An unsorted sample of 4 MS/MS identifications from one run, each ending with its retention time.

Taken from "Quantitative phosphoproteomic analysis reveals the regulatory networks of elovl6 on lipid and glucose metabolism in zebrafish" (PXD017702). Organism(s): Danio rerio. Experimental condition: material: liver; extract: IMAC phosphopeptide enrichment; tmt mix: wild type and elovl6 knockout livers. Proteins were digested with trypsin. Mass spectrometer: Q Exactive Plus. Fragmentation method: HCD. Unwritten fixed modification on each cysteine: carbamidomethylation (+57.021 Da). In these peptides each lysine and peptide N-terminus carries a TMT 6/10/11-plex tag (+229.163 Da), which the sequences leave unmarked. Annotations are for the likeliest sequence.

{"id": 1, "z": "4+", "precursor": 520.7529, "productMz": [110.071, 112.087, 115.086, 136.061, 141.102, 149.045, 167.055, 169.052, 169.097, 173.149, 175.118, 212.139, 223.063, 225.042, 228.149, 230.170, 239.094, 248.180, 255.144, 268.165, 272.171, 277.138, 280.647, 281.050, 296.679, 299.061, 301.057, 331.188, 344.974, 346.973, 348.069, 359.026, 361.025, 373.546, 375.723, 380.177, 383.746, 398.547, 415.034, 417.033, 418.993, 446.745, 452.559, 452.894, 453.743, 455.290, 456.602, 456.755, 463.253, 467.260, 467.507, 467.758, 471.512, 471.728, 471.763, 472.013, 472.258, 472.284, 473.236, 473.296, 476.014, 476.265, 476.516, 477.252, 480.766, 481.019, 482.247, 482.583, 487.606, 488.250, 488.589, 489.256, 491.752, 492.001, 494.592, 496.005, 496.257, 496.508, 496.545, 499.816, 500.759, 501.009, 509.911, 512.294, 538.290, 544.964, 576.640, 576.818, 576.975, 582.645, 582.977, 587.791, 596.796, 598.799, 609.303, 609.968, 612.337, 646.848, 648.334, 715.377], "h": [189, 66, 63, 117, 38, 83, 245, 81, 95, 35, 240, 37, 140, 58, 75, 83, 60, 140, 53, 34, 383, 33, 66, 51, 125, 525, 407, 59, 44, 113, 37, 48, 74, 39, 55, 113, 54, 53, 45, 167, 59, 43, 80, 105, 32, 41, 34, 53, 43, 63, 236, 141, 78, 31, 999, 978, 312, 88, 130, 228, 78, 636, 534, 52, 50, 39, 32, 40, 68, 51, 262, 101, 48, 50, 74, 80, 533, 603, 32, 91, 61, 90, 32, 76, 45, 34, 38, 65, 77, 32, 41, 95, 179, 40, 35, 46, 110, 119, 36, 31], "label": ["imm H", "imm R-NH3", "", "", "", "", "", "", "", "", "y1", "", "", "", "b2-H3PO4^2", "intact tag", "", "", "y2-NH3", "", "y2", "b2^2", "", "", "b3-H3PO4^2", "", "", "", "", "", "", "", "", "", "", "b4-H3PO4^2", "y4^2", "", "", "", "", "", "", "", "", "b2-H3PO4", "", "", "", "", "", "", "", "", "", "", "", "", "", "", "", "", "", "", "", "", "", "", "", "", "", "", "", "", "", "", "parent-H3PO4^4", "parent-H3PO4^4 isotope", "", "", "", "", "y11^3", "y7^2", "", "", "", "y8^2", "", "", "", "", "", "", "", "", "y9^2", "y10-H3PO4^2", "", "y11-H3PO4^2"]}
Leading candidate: RS(+79.97)HS(+79.97)AEGAEKHPR (very high)
RT: 9.9 min

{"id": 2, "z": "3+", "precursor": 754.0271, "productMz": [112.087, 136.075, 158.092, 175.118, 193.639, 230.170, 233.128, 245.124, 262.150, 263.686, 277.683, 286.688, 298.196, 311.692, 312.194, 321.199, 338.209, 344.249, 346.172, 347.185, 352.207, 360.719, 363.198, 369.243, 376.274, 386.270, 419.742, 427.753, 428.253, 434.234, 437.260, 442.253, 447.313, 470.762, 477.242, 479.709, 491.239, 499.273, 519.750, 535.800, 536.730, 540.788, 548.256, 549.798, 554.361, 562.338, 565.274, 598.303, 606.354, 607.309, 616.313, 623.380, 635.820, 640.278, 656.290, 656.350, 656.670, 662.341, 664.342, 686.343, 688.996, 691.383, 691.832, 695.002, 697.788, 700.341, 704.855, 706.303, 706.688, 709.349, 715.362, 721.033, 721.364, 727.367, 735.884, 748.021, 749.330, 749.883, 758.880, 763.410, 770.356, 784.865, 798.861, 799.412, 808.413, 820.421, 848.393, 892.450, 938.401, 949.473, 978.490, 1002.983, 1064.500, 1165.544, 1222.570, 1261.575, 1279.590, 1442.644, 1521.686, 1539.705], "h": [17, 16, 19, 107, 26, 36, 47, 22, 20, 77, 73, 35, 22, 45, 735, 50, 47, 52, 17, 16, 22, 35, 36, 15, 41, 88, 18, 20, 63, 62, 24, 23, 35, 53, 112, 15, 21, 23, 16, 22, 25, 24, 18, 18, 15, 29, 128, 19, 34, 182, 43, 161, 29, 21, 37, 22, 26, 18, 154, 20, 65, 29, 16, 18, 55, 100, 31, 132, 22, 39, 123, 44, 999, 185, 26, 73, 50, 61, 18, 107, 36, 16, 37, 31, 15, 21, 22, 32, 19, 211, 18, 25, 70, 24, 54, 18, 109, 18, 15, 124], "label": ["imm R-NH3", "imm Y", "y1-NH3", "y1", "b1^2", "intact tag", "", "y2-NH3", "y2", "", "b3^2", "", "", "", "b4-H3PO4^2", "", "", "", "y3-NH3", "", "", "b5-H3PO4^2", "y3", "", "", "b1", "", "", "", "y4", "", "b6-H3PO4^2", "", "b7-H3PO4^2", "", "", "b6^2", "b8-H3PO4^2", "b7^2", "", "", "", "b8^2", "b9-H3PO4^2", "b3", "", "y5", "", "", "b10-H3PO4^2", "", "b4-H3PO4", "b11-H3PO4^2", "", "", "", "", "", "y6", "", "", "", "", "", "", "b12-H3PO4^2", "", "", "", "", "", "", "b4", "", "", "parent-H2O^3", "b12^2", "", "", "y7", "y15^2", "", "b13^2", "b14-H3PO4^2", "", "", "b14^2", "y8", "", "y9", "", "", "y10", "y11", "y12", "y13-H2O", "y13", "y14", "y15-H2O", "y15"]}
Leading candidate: RPAS(+79.97)PYGGTDGEVVMATSR (very high)
RT: 28.0 min

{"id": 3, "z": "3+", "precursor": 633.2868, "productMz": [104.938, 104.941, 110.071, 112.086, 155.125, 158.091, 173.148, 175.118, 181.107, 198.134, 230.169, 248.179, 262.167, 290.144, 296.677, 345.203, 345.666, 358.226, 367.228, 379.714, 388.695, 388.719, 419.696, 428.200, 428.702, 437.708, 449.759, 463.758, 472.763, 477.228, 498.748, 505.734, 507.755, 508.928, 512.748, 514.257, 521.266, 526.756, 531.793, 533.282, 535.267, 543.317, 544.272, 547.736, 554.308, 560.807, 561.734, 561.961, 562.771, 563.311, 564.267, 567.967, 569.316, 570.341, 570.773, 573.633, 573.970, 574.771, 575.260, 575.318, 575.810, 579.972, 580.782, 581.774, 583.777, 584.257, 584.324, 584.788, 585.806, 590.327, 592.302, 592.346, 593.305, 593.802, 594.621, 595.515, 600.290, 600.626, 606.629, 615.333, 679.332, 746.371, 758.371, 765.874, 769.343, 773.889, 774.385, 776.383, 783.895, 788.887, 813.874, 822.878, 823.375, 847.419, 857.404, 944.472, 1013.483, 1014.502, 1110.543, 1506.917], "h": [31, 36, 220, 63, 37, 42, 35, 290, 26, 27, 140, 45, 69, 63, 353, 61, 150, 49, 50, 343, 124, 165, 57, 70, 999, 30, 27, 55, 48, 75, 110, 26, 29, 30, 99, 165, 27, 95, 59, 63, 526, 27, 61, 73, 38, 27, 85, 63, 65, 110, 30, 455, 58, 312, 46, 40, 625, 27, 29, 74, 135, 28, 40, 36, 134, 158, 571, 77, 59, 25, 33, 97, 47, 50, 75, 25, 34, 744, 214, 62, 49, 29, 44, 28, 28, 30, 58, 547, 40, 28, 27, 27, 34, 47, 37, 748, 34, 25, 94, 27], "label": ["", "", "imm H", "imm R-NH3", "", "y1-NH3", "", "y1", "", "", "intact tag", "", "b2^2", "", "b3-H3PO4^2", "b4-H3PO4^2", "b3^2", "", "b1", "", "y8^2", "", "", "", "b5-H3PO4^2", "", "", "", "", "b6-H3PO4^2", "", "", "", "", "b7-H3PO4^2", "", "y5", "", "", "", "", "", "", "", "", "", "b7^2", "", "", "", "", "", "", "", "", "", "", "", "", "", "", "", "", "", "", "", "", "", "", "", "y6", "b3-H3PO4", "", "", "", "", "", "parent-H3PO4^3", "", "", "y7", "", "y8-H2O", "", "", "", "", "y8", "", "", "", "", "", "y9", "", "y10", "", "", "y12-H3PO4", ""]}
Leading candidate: HRS(+79.97)PS(+79.97)PAPSASSTAR (very high)
RT: 10.9 min

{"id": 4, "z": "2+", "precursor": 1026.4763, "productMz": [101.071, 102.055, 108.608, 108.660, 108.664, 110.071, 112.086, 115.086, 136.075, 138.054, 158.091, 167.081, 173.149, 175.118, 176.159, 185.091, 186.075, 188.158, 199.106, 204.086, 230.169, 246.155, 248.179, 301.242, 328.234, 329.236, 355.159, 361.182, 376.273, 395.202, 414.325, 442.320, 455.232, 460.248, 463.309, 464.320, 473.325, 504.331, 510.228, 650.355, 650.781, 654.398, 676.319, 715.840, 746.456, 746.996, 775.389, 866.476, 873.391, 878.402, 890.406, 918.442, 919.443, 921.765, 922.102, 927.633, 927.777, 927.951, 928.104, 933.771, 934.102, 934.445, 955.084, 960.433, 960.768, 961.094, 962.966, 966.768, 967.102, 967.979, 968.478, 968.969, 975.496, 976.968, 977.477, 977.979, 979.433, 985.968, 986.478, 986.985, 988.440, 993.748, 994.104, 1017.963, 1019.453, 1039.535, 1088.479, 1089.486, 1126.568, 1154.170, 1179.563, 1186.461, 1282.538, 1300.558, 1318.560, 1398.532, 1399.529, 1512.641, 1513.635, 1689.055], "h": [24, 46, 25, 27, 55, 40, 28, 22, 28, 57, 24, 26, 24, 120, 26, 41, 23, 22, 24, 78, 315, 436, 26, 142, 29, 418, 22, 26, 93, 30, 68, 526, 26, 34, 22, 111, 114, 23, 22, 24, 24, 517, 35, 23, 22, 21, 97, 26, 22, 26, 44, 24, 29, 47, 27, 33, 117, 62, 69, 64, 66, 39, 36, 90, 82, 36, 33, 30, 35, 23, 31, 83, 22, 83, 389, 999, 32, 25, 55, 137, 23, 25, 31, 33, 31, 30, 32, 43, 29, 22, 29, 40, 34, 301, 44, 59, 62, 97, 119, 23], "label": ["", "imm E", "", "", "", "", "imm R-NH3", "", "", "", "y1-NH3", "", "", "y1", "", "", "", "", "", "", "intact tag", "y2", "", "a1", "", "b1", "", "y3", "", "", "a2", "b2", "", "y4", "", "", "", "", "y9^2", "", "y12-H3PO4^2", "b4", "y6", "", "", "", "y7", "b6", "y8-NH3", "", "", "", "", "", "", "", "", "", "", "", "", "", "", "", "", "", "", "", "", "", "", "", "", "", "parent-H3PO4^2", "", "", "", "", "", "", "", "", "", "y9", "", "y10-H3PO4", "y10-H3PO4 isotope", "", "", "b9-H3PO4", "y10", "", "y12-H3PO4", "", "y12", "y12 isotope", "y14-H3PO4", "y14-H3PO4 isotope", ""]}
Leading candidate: VIPDPDS(+79.97)EDVSEVDAR (very high)
RT: 38.1 min